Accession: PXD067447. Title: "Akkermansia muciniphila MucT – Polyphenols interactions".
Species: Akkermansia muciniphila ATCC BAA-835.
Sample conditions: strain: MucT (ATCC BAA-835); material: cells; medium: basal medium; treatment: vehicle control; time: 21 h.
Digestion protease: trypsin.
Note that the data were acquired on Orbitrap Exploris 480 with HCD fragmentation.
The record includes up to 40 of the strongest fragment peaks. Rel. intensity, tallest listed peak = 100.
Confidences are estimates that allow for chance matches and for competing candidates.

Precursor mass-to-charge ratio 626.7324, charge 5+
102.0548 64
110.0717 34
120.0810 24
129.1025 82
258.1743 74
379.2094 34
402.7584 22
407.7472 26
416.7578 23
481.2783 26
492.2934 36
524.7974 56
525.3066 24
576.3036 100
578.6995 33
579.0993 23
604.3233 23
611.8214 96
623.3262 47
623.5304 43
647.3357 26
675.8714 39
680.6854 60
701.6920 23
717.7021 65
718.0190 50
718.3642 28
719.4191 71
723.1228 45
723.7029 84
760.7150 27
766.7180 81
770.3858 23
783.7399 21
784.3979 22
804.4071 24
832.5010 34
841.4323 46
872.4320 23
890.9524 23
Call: AGIHIINLEETEKCLDKACSFLADLARR
Posterior probability: 99%
Lower-ranked matches: -
Mods: none
Molecular formula: C135H225N39O42S2
Monoisotopic mass: 3128.6111 Da
Mass error: +4.6 ppm
Neutral mass: 3128.626 Da
Order not fixed by the main ion series: A1-H4, I6-N7, T11-K13, C14-D16, L22-D24, L25-R28
Peak labels: {"102.0548": "immonium E", "110.0717": "immonium H", "120.0810": "immonium F", "258.1743": "y4²⁺", "379.2094": "b4", "407.7472": "y7²⁺", "416.7578": "b8²⁺", "481.2783": "b9²⁺", "492.2934": "b5", "524.7974": "y9²⁺", "576.3036": "y10²⁺", "611.8214": "y11²⁺", "623.3262": "parent-NH3⁵⁺", "623.5304": "parent-NH3⁵⁺ isotope", "675.8714": "y12²⁺", "680.6854": "y18³⁺", "719.4191": "b7", "723.7029": "b20³⁺", "766.7180": "y20³⁺", "804.4071": "y21³⁺", "832.5010": "b8", "841.4323": "y15²⁺", "872.4320": "b24³⁺"}